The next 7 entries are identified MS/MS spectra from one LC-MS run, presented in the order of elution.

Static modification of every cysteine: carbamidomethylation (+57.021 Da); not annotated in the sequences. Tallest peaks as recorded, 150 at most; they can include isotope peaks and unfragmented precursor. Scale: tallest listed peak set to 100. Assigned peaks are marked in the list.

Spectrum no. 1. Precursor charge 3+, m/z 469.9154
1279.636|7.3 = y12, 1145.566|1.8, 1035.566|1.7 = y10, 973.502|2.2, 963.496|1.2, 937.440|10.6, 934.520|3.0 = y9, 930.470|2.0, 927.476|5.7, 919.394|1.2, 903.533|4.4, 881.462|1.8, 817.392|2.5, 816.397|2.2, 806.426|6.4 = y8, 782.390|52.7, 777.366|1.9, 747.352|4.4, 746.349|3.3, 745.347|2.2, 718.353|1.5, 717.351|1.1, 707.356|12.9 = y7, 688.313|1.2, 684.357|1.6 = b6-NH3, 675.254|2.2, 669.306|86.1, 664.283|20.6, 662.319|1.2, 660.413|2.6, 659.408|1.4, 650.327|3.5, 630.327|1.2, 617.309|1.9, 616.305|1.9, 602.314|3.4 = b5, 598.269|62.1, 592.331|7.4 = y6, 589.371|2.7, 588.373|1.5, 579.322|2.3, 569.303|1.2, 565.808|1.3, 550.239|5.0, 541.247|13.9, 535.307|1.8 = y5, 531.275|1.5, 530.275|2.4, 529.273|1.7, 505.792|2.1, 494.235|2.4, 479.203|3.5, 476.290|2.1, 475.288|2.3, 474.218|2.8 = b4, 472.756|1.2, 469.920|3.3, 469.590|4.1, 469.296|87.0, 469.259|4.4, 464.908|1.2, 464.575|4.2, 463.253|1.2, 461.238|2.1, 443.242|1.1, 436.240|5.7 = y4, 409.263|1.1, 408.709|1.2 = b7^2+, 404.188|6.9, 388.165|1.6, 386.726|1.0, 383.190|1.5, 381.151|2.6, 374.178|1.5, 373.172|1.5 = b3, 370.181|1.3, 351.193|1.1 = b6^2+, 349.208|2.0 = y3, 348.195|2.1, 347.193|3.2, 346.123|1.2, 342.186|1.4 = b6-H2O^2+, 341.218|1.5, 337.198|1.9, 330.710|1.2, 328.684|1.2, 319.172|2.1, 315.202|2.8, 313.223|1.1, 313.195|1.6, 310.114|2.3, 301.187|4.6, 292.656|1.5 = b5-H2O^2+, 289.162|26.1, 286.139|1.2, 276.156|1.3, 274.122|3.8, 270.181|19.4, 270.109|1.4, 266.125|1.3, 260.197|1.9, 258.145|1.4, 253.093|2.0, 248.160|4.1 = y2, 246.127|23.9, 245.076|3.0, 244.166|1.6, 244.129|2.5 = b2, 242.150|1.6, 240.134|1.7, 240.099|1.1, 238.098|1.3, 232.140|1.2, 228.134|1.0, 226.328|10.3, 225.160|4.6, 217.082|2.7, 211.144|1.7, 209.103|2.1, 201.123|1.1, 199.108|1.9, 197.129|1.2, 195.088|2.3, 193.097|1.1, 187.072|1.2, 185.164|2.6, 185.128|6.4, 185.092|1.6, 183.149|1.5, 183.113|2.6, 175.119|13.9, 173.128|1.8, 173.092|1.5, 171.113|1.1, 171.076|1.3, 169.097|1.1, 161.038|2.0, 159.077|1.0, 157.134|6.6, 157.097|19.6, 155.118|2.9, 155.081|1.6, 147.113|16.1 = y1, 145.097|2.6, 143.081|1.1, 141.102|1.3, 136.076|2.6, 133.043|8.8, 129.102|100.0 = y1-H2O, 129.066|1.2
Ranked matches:
1) KDETKVDGVSTTK (strong, 90%)
Matched intensity: 21%
Cleavages seen: 12 of 12
Apparently also in the isolation window: CLNACSGR (2+, m/z 469.20): 175.119 y1; 232.140 y2; 274.122 b2; 319.172 y3; 388.165 b3; 479.203 y4; 550.239 y5; 664.283 y6; 777.366 y7

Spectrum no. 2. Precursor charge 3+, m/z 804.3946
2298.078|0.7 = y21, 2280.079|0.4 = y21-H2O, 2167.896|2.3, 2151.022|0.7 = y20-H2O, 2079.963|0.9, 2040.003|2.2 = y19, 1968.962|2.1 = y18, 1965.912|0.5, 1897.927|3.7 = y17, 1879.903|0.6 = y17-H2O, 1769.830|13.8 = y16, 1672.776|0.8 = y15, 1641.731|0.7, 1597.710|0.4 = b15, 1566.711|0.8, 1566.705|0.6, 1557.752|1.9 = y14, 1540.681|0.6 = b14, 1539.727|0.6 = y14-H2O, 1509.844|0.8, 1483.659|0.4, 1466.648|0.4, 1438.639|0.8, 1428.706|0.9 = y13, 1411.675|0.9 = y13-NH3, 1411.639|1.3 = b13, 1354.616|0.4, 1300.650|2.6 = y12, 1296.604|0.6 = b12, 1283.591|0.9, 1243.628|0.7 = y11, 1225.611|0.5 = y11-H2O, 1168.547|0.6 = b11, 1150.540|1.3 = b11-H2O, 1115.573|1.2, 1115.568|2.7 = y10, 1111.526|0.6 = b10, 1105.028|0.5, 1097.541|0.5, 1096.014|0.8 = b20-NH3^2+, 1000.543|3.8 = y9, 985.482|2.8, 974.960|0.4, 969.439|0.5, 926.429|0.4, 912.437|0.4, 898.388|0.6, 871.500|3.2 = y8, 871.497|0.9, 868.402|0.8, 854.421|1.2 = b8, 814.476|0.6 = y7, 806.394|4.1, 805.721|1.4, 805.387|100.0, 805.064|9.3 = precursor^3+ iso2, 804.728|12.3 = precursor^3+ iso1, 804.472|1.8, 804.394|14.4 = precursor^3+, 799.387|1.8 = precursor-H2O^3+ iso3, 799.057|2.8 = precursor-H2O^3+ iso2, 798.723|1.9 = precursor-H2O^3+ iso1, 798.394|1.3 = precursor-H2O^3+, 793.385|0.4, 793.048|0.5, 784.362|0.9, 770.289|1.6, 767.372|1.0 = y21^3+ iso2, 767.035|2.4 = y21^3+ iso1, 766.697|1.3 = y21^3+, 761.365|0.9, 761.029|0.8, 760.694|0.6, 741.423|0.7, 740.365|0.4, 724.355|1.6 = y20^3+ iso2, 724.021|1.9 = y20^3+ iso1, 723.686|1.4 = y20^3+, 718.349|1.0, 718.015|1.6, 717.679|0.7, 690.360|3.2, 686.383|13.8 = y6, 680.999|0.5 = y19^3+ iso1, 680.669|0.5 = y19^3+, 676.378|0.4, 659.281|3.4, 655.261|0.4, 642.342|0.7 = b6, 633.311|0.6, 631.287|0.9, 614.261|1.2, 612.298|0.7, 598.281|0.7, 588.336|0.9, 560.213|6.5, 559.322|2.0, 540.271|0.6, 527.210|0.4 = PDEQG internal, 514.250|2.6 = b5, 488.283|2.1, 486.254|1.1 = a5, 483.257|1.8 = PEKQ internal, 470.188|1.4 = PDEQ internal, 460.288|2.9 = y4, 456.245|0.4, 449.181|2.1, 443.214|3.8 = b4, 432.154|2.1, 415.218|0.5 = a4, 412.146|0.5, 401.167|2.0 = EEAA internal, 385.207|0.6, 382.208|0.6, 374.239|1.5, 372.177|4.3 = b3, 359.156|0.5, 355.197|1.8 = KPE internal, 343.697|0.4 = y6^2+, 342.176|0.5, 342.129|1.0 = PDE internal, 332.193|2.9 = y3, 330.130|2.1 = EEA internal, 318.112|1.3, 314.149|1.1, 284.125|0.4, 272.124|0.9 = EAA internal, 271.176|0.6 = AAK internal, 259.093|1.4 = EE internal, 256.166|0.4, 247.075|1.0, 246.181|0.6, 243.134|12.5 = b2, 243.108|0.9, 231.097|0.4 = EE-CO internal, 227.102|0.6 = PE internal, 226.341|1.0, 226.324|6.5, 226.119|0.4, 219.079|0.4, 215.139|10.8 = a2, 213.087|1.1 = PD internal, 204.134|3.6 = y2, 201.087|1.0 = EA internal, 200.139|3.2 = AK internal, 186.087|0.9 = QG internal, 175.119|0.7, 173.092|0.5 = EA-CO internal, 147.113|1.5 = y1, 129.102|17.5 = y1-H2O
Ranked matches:
1) LEEAAKPDEQGQDEGKPEKQGK (very strong, 99%)
Matched intensity: 53%
Cleavages seen: 20 of 21

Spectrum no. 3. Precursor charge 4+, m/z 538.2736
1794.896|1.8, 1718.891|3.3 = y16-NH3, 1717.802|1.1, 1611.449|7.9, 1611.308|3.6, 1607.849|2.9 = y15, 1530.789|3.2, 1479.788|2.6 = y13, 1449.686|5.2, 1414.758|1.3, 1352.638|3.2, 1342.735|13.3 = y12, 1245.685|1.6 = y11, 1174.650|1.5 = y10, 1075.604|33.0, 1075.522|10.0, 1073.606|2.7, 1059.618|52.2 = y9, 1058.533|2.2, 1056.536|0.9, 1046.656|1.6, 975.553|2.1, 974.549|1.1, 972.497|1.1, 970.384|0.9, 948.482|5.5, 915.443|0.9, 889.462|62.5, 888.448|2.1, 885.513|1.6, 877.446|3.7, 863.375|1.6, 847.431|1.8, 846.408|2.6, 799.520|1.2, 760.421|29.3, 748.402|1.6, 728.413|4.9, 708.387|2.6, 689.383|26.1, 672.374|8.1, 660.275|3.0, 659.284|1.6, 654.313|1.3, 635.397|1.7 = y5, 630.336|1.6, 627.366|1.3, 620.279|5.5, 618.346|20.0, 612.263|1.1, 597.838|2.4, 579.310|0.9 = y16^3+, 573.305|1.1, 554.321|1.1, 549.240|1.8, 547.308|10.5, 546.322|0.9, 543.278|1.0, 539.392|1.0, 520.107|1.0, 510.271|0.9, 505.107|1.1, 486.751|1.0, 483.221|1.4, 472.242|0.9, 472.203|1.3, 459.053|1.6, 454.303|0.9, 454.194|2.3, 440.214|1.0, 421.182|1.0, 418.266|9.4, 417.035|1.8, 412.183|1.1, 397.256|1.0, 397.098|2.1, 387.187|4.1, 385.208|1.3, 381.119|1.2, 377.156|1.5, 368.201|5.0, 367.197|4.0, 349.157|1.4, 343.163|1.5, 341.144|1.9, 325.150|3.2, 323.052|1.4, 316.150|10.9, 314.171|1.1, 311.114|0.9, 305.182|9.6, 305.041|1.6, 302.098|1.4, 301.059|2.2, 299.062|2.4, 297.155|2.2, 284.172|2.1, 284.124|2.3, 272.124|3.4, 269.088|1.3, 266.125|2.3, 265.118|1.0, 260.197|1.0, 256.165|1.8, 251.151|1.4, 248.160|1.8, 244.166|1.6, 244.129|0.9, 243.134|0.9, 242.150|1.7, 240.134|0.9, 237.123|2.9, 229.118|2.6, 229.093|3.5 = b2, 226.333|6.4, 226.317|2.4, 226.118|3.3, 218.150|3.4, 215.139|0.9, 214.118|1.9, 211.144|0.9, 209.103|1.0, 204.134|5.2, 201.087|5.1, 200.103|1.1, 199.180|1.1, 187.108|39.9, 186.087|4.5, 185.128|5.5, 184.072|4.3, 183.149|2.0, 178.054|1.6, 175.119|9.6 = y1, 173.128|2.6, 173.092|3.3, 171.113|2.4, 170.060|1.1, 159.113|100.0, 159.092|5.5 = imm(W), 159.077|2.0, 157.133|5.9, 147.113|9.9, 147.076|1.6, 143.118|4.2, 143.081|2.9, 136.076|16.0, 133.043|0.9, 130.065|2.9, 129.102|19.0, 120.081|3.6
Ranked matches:
1) NNWQGAHPADPGNRPHLIR (strong, 90%)
Matched intensity: 13%
Cleavages seen: 10 of 18
Apparently also in the isolation window: SVEAAAELSAK (2+, m/z 538.28): 147.113 y1; 187.108 b2; 218.150 y2; 305.182 y3; 316.150 b3; 387.187 b4; 418.266 y4; 547.308 y5; 618.346 y6; 689.383 y7; 760.421 y8; 889.462 y9

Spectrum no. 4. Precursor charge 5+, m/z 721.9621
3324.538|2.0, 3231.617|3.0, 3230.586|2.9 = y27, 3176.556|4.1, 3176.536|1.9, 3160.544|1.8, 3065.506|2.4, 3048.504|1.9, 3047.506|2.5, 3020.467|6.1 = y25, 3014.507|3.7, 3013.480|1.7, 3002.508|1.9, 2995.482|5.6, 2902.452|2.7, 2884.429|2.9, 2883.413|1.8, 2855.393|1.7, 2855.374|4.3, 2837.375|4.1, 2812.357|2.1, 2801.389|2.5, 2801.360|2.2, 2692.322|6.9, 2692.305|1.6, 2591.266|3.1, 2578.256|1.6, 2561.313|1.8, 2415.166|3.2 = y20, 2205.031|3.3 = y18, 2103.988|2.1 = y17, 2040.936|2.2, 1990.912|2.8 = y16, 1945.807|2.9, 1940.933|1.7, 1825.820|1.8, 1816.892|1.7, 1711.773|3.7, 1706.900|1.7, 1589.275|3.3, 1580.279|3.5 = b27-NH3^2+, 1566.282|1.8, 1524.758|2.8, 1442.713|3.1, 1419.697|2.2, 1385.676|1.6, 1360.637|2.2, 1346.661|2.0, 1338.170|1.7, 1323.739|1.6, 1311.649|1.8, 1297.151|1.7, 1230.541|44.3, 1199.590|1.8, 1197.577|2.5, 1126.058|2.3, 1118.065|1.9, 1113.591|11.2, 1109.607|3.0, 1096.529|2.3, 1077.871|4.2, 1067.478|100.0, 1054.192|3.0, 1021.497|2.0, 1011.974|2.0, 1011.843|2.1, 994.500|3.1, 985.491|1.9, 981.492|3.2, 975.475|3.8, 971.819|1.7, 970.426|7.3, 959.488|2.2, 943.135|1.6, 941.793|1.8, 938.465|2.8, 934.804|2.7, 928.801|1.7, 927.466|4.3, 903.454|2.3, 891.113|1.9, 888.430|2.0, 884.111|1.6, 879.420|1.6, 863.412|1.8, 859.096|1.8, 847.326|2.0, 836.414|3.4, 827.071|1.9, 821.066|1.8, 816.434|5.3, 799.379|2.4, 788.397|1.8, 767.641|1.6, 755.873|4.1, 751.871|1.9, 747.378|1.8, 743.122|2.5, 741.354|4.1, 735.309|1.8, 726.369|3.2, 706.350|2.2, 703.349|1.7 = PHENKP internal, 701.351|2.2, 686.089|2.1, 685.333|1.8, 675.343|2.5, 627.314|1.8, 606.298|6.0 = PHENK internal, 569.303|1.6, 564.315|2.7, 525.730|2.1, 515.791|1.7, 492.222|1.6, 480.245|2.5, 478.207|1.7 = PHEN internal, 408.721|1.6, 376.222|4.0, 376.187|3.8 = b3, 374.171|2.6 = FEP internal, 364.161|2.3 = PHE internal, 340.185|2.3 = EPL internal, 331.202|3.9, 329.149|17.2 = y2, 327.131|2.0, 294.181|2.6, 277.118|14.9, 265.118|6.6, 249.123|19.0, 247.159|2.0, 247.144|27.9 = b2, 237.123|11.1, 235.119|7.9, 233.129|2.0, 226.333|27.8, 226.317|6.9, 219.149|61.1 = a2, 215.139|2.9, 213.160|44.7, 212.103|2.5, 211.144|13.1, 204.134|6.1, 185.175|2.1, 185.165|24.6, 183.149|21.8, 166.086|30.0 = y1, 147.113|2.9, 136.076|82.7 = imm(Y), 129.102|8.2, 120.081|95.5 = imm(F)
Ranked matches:
1) VFEPLPHENKPLTLSSYQTDKEKHDELTYF (strong, 90%)
Matched intensity: 36%
Cleavages seen: 9 of 29
Apparently also in the isolation window: VLYPNDNFFEGK (2+, m/z 721.85): 147.113 y1; 204.134 y2; 213.160 b2; 376.222 b3; 480.245 y4; 627.314 y5; 741.354 y6; 970.426 y8; 1067.478 y9; 1230.541 y10

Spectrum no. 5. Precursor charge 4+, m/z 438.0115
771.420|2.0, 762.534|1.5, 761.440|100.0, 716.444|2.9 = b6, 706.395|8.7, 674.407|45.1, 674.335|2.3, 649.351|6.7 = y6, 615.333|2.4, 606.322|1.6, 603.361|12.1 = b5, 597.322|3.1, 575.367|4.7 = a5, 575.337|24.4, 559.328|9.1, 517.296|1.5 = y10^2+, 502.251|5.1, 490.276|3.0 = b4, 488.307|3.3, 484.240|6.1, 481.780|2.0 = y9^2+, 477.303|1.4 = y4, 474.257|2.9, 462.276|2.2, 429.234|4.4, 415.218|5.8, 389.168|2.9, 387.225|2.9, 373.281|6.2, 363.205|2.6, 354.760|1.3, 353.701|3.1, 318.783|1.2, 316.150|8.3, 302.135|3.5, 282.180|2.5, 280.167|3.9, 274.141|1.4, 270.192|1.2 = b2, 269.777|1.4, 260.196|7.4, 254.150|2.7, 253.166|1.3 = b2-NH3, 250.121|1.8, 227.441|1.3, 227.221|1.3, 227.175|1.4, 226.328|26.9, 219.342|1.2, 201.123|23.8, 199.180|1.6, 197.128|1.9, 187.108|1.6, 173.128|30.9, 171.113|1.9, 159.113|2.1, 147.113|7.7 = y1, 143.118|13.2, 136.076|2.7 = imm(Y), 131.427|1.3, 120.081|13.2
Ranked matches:
1) LRYGLLASILGDKTTK (strong, 90%)
Matched intensity: 10%
Cleavages seen: 8 of 15
Apparently also in the isolation window: ISVSDLLK (2+, m/z 437.76): 201.123 b2; 260.196 y2; 373.281 y3; 387.225 b4; 488.307 y4; 502.251 b5; 575.337 y5; 615.333 b6; 674.407 y6; 761.440 y7

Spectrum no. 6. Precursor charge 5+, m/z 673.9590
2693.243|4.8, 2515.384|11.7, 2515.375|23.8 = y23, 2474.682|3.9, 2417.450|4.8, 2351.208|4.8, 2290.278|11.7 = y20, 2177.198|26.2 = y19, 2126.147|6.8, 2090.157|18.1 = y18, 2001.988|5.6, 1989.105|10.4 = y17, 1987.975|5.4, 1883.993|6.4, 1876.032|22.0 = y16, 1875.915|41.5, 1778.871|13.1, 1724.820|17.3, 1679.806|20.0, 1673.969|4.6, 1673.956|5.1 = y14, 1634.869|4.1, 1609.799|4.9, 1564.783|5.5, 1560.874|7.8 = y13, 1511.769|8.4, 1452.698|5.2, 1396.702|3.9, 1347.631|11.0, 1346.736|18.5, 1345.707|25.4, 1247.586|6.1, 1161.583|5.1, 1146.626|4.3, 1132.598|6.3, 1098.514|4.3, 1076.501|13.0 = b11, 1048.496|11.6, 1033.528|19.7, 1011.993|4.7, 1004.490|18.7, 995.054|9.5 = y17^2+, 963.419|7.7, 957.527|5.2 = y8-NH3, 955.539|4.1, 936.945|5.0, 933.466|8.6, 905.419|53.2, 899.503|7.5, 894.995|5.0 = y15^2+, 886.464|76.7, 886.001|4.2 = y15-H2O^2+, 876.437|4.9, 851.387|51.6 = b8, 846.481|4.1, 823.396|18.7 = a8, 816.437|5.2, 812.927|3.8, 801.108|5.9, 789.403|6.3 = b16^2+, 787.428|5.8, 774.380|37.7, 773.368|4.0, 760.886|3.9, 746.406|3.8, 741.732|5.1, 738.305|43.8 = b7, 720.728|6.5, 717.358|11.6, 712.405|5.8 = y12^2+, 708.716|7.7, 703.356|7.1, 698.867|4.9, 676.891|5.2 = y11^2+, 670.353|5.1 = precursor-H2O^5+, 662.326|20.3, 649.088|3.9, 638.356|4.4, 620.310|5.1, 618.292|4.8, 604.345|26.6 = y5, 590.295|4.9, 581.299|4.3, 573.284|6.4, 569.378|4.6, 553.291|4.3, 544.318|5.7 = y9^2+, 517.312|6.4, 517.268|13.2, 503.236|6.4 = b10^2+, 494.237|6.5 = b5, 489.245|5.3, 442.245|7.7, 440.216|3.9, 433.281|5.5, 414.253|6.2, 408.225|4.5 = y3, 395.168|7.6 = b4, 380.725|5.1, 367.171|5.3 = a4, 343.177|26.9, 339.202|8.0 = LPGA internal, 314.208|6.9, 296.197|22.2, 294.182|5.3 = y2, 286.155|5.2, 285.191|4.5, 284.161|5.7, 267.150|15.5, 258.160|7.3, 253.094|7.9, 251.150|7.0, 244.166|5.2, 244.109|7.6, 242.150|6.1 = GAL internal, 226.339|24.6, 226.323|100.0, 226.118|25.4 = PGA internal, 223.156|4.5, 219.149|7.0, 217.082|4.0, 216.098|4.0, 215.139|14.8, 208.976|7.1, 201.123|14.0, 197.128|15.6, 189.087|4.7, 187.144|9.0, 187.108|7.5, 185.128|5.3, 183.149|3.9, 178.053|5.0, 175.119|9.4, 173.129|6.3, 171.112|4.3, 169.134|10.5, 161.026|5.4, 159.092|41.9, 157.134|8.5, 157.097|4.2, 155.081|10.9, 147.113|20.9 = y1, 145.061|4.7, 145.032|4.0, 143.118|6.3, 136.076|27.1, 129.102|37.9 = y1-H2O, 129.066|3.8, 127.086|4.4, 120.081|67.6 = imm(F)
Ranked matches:
1) AADHVEDLPGALSTLSDLHAHKLRVDPVNFK (very strong, 99%)
Matched intensity: 30%
Cleavages seen: 20 of 30
Apparently also in the isolation window: VGWVMGPDNIMK (2+, m/z 673.83): 157.097 b2; 343.177 b3; 442.245 b4; 573.284 b5; 620.310 y5; 717.358 y6; 774.380 y7; 905.419 y8; 1004.490 y9; 1247.586 y11

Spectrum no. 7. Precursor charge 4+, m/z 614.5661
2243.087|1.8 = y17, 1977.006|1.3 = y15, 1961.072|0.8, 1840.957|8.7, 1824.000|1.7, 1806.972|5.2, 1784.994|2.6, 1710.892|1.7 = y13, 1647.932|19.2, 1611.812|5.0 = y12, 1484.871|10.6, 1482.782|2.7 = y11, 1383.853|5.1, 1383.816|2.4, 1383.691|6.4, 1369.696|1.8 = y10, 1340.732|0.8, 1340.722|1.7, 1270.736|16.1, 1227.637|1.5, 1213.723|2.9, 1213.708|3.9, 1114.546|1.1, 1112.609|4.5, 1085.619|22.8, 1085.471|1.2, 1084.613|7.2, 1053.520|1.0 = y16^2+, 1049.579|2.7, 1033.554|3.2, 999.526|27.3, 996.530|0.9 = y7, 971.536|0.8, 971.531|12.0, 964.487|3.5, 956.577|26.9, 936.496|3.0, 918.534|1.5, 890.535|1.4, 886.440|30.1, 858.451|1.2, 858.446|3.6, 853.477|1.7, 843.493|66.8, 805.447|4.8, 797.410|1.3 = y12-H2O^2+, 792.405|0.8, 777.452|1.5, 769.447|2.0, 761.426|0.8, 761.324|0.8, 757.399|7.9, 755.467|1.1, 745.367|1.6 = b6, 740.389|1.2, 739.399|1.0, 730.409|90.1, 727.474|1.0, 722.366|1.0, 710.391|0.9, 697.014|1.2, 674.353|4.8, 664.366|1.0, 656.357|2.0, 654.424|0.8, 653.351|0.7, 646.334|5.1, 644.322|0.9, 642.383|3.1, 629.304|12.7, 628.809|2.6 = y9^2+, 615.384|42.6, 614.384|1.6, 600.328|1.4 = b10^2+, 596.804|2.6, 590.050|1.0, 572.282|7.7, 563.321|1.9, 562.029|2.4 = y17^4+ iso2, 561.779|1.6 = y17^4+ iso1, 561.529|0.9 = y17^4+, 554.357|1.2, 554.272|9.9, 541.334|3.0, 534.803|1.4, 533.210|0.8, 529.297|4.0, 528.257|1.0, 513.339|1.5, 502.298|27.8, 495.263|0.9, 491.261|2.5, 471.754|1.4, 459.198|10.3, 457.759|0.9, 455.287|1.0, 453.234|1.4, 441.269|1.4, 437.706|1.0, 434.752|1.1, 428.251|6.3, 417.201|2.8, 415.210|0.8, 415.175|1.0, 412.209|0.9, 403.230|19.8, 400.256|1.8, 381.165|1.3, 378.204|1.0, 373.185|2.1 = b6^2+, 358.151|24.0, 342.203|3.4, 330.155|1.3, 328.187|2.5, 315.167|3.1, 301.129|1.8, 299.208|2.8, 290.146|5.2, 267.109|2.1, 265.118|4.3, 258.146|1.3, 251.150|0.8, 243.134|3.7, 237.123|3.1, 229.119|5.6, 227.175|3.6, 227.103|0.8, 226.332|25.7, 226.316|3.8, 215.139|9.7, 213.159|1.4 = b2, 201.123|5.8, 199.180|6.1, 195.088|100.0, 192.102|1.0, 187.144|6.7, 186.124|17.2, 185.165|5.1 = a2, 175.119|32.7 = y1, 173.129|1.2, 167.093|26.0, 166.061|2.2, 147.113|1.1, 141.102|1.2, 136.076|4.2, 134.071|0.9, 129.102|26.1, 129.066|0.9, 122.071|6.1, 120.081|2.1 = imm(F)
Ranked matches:
1) VLHEEHVELLMEEFEFLRR (strong, 90%)
Matched intensity: 7%
Cleavages seen: 10 of 18
Apparently also in the isolation window: GHYTIGKEIIDLVLDR (3+, m/z 614.68): 195.088 b2; 290.146 y2; 358.151 b3; 403.230 y3; 459.198 b4; 502.298 y4; 572.282 b5; 615.384 y5; 629.304 b6; 730.409 y6; 757.399 b7; 843.493 y7; 886.440 b8; 956.577 y8; 999.526 b9; 1085.619 y9; 1112.609 b10; 1213.723 y10; 1227.637 b11; 1270.736 y11; 1340.722 b12; 1383.816 y12; 1484.871 y13; 1647.932 y14; 1784.994 y15

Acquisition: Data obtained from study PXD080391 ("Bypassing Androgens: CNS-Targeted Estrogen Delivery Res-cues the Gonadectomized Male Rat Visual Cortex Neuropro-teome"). The sample material stems from Rattus norvegicus. Experimental condition: strain: Brown Norway; material: visual cortex; treatment: orchiectomy. Enzyme: trypsin. Instrument = Orbitrap Exploris 480.